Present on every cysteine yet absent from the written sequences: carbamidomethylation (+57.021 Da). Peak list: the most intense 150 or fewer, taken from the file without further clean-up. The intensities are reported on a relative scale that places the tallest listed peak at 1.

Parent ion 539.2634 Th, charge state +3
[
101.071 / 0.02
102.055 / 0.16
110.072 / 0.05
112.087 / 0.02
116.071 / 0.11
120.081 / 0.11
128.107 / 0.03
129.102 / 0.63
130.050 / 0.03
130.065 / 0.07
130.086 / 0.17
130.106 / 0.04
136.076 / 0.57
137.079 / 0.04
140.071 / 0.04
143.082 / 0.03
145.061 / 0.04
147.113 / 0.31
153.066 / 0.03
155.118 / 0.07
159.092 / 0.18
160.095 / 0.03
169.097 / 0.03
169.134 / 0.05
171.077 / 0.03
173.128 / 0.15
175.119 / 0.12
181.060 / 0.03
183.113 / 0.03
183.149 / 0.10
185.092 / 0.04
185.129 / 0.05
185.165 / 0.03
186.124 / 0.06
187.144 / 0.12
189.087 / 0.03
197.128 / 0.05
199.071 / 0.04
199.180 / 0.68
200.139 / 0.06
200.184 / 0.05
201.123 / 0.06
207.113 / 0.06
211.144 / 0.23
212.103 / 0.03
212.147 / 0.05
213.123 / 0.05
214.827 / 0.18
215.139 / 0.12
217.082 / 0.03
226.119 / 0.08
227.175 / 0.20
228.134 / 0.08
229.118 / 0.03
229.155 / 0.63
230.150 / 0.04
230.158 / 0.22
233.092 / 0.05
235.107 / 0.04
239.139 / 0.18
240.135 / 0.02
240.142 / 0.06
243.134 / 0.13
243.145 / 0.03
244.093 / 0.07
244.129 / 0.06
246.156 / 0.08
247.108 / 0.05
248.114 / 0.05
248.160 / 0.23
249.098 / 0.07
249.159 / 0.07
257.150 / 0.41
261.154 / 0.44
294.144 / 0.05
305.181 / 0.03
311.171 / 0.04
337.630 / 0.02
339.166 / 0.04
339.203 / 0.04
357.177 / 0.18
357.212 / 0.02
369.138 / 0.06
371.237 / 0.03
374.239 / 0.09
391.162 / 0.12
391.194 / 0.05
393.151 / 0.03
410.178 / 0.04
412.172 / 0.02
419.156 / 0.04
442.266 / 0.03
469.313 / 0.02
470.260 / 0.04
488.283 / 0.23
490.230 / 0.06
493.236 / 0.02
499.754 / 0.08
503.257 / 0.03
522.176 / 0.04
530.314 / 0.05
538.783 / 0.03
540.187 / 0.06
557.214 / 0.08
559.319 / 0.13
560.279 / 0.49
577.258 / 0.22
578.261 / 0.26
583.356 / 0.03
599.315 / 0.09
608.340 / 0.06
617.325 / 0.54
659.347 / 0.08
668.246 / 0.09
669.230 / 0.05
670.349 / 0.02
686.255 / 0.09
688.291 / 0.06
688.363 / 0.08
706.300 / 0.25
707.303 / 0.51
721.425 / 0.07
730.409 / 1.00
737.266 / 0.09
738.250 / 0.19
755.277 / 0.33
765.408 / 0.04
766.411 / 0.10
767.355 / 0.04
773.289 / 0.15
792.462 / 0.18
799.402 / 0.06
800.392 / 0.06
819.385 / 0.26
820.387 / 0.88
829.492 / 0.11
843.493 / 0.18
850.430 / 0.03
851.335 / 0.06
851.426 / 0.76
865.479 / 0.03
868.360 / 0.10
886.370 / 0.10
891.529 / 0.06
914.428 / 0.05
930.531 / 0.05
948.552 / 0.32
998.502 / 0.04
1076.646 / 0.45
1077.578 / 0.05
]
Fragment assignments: y1 +K = 147.113 | y2 +N = 261.154 | y3 +I = 374.239 | y4 +N = 488.283 | y5 +E = 617.325 | y6 +L = 730.409 | y7 +I = 843.493 | y8 +S = 930.531 | b4 = 410.178 | b5 +M(+15.99) = 557.214 | b6 +E = 686.255 | b7 +S = 773.289 | b8 +I = 886.370 | y1-H2O = 129.102 | y1-NH3 = 130.086 | y2-H2O = 243.145 | y2-NH3 = 244.129 | y3-NH3 = 357.212 | y5-H2O = 599.315 | b2-NH3 = 249.098 | b4-NH3 = 393.151 | b6-H2O = 668.246 | b6-NH3 = 669.230 | b7-H2O = 755.277 | b8-H2O = 868.360 | a1 = 101.071 | internal-LEN-H2O = 339.166 | internal-LEN = 357.177 | internal-ILEN = 470.260 | E immonium = 102.055 | H immonium = 110.072
Assignment: QHGSM(+15.99)ESILENINK 99%
Calculated mass: 1614.7672 Da
Matched intensity: 28%
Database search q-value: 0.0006
Stretches of unproven order: Q1-S4

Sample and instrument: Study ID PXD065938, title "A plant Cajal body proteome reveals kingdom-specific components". Taxon: Nicotiana benthamiana. Conditions of this sample: material: leaf; extract: streptavidin-enriched biotinylated proteins; treatment: biotin labelling; method: Q Exactive HF, top7; pooled peak list. Digestion enzyme: trypsin. These are deconvoluted peaks, so an ion of higher charge, the precursor included, can appear at its 1+ m/z.